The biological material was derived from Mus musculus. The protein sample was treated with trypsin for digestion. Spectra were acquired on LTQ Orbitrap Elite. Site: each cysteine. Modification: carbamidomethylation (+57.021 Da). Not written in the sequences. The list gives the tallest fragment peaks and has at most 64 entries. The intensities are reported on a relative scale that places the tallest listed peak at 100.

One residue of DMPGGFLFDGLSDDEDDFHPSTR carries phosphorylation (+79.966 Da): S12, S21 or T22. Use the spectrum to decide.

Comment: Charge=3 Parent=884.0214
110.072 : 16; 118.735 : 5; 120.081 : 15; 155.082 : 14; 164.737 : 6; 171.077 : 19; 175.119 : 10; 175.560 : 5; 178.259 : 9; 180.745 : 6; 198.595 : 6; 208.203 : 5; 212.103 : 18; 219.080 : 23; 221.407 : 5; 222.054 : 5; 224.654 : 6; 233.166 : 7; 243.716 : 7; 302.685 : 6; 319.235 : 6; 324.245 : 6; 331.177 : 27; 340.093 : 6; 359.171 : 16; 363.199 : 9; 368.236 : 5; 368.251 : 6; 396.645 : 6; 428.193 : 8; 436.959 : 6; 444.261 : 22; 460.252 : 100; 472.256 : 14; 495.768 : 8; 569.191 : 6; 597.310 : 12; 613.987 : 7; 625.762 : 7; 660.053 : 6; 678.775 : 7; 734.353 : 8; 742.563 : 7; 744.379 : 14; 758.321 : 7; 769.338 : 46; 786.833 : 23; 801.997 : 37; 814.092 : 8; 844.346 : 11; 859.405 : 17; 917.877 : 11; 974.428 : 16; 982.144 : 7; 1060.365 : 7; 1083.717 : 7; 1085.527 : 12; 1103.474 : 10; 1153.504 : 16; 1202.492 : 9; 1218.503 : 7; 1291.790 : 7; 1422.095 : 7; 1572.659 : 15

The answer is S12, corresponding to DMPGGFLFDGLS(+79.97)DDEDDFHPSTR. The assignment to S12 agrees with y4 at 460.252, y6 at 744.379 and y7 at 859.405, while the assignment to S21 does not. On the basis of y4 at 460.252, y6 at 744.379 and y7 at 859.405, the site that fits is S12, not T22.

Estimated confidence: 99%
Identified fragments: [(110.072, "immonium H"), (120.081, "immonium F"), (155.082, "int. PG"), (175.119, "y1"), (212.103, "int. PGG"), (219.080, "a2"), (359.171, "int. PGGF"), (363.199, "y3"), (460.252, "y4"), (472.256, "int. PGGFL"), (597.310, "y5"), (744.379, "y6"), (758.321, "y13-H3PO4++"), (786.833, "y14-H3PO4++"), (801.997, "y21+++"), (844.346, "y15-H3PO4++"), (859.405, "y7"), (917.877, "y16-H3PO4++"), (974.428, "y8"), (1103.474, "y9"), (1153.504, "y21-H3PO4++"), (1202.492, "y21++"), (1218.503, "y10"), (1572.659, "y14-H3PO4")]